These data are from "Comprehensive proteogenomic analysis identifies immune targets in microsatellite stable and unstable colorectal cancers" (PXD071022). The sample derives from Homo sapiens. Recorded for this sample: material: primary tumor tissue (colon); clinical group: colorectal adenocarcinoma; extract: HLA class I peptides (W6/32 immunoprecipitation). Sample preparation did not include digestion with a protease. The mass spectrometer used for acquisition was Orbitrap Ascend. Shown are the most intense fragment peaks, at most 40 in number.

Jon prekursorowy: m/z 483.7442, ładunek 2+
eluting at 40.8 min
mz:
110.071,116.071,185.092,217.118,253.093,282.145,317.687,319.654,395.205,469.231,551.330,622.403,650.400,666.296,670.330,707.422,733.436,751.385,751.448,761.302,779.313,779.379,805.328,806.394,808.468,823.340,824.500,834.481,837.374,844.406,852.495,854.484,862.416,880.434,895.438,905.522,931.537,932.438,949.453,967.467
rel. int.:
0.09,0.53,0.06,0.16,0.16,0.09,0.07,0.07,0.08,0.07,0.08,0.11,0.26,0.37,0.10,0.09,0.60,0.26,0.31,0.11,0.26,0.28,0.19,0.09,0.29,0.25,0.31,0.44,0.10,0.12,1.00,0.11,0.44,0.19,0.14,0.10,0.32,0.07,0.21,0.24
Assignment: APQAGFPHAA
Assignment confidence: 0.90
Elemental formula: C44H63N13O12 | Error: +2.0 ppm | Intensity explained: 6% | Protein's organism: Homo sapiens | Residues the ladder does not order: P2-Q3, A4-F6, P7-H8
Fragment annotation: 110.071 -> imm H | 395.205 -> y4 | 670.330 -> y7 | 806.394 -> b8 | 895.438 -> y9